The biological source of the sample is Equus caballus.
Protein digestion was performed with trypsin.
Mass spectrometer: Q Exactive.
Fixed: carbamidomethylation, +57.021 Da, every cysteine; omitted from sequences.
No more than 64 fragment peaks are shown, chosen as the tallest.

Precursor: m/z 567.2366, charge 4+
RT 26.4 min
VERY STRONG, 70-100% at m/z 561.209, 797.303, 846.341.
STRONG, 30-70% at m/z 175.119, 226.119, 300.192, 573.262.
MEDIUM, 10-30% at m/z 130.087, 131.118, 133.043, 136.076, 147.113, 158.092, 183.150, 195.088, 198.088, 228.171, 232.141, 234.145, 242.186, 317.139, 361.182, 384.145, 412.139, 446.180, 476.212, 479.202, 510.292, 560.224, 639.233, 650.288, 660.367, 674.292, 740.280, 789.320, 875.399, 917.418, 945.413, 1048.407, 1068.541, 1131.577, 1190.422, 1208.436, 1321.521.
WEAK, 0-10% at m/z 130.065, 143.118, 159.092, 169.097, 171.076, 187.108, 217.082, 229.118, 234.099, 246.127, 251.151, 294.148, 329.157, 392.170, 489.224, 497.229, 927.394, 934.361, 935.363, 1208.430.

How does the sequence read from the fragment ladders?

Charge 4+ and m/z 567.2366 put the neutral mass of the precursor at 2264.917 Da.

y series (read from the C-terminus; start 19.018, water plus a proton):
y1 175.119: +156.101 = R
y2 232.141: +57.022 = G
y3 392.170: +160.029 = C(+57.02)
y4 479.202: +87.032 = S
y5 639.233: +160.031 = C(+57.02)
y6 740.280: +101.047 = T
y7 797.303: +57.023 = G
y8 934.361: +137.058 = H
y ion 1048.407: +114.046 = tentatively N, or G + G
y ion 1208.436: +160.029 = C(+57.02)
y ion 1321.521: +113.085 = L/I
Last y ion to MH+: 944.40 = unidentified residues

b series | from N-terminus | start H+ (1.007):
b2 317.139: +316.132 = a gap, perhaps C(+57.02) + R
b3 446.180: +129.041 = E
b4 561.209: +115.029 = D
b5 674.292: +113.083 = L/I
b6 789.320: +115.028 = D
b7 846.341: +57.021 = G
b8 945.413: +99.072 = V

Putting the steps together: <gap 316.132>EDLDGVLC<gap 114.046>HGTCSCGR. This is not a full sequence. L is written for L/I.

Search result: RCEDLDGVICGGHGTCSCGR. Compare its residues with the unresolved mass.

The gap of 316.132 is RC(+57.02), calculated 316.132.
The gap of 114.046 is GG, calculated 114.043.
The whole peptide comes to 2264.914 Da, against 2264.917 measured.

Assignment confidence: high, 99%
Peak annotations: 175.119 y1, 232.141 y2, 392.170 y3, 479.202 y4, 639.233 y5, 740.280 y6, 797.303 y7, 934.361 y8, 1048.407 y10, 1208.436 y11, 1321.521 y12, 317.139 b2, 446.180 b3, 561.209 b4, 674.292 b5, 789.320 b6, 846.341 b7, 945.413 b8, 158.092 y1-NH3, 1190.422 y11-H2O, 927.394 b8-H2O, 917.418 a8, 195.088 internal-GH, 229.118 internal-DL, 412.139 internal-CGGH, 133.043 immonium C(cam), 935.363 y8 iso1